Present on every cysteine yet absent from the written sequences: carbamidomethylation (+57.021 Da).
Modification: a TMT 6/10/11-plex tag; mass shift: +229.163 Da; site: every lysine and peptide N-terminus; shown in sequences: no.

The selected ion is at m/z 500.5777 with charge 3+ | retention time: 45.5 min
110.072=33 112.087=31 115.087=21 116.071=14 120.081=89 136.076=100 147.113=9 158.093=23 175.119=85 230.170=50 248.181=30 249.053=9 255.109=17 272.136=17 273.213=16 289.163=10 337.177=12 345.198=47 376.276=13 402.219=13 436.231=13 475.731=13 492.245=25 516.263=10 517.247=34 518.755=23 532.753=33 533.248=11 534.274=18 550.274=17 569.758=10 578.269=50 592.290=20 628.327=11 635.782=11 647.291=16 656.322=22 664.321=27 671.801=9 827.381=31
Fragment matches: 175.119: y1, 289.163: y2, 436.231: y3, 550.274: y4, 664.321: y5, 827.381: y6, 492.245: y7++, 578.269: y9++, 345.198: b1, 402.219: b2, 517.247: b3, 337.177: b4++, 475.731: b6++, 532.753: b7++, 158.093: y1-NH3, 272.136: y2-NH3, 533.248: y4-NH3, 647.291: y5-NH3, 569.758: y9-NH3++, 656.322: b4-NH3, 112.087: Imm-R-NH3, 120.081: Imm-F, 136.076: Imm-Y, 230.170: cleaved tag
Best candidate: DGDRYNNFNR
Probability correct: 0.99
Other candidates: -
Modifications: only the fixed ones
Calculated mass: 1498.7116 Da
Bonds covered: 9 of 9
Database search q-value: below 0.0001
Precursor neutral mass: 1498.711 Da
Order taken from the database: none

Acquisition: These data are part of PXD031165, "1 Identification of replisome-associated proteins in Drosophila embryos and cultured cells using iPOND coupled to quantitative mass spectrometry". organism=Drosophila melanogaster. Experimental condition: extract: iPOND streptavidin pull-down of EdU-labelled nascent chromatin; multiplexed conditions: EdU pulse and thymidine chase replicates. Digestion: trypsin. Fragmentation = HCD.